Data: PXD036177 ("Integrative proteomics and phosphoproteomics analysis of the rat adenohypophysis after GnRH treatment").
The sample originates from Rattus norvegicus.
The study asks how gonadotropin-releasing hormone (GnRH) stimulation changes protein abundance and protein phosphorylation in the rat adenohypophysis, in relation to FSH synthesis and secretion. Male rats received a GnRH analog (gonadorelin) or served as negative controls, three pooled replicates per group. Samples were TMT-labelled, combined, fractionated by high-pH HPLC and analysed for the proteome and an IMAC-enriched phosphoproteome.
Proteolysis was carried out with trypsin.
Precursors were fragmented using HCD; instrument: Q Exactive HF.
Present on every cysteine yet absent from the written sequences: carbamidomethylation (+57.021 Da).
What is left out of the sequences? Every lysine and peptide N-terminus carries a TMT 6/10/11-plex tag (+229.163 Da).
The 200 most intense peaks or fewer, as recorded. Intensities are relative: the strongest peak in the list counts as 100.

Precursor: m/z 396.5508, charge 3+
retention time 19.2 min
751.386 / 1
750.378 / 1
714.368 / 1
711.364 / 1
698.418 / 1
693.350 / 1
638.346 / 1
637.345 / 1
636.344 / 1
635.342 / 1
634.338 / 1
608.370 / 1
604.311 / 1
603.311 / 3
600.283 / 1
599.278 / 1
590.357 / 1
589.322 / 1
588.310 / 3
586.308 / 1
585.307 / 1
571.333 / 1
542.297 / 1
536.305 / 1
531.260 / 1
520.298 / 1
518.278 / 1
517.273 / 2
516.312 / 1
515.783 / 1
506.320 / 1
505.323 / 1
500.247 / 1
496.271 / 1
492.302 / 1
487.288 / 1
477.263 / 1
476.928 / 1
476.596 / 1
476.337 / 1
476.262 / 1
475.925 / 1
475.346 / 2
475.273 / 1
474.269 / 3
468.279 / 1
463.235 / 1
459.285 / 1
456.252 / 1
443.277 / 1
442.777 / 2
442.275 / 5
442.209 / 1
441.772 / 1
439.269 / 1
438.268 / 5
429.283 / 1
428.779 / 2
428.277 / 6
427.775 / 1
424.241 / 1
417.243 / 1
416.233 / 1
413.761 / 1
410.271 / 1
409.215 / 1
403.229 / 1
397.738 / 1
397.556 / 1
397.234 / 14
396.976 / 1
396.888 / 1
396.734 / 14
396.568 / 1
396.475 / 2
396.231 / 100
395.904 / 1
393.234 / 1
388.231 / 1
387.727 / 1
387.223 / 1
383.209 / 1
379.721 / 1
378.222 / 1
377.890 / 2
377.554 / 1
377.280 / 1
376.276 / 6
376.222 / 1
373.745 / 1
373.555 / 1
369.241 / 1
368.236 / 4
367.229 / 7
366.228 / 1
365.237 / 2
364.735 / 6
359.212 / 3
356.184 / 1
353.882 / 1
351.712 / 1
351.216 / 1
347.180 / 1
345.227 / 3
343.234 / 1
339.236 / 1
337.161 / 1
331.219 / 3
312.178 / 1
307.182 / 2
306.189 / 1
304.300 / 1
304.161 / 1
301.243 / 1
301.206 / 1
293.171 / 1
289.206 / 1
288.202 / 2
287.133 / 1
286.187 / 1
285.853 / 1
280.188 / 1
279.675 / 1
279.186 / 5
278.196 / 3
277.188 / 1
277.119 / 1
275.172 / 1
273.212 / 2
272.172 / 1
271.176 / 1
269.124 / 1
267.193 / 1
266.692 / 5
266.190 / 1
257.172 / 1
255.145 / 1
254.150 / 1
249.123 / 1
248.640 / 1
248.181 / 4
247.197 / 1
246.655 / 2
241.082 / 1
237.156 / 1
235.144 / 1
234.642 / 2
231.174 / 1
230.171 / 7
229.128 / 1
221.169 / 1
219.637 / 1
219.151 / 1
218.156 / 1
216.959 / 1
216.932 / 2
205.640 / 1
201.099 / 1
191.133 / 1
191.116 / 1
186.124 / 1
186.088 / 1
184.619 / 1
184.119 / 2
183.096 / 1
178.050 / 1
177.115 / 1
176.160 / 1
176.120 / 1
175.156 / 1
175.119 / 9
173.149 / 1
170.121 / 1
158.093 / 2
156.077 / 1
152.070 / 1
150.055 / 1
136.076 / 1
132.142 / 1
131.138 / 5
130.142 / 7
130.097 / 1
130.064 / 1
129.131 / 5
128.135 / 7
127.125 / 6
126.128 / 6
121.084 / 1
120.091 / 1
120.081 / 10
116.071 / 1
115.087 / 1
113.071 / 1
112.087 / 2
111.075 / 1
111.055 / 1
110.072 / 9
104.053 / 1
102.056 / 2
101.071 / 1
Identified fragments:
y1	175.12
y2	288.20
y3	345.23
y4	474.27
y5	603.31
y6	750.38
b1	367.23
b1^2+	184.12
b2	438.27
b2^2+	219.64
b3^2+	293.17
y1-NH3	158.09
y2-NH3	271.18
y4-H2O	456.25
y5-H2O	585.31
a1	339.24
a2	410.27
immonium E	102.06
immonium H	110.07
immonium R-NH3	112.09
immonium F	120.08
tag ion	230.17
tag reporter	126.13
tag reporter	127.13
tag reporter	128.14
tag reporter	129.13
tag reporter	130.14
tag reporter	131.14
immonium H iso1	111.08
immonium F iso1	121.08
tag reporter iso1	132.14
y1 iso1	176.12
b1^2+ iso1	184.62
tag ion iso1	231.17
y2 iso1	289.21
b1 iso1	368.24
b1 iso2	369.24
b2 iso1	439.27
y4 iso1	475.27
y5-H2O iso1	586.31
y5 iso1	604.31
y6 iso1	751.39
Ranked matches:
- HAFEEGLR - 99%
Modifications: only the fixed ones; Elemental formula: C50[13C]4H83N14[15N]O15; Precursor mass error: +0.7 ppm; Matched intensity: 30%; Bonds covered: 7 of 7; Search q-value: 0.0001; From protein: Calcineurin-binding protein cabin-1 (Cabin1, O88480); Location: 145-152; Organism: Rattus norvegicus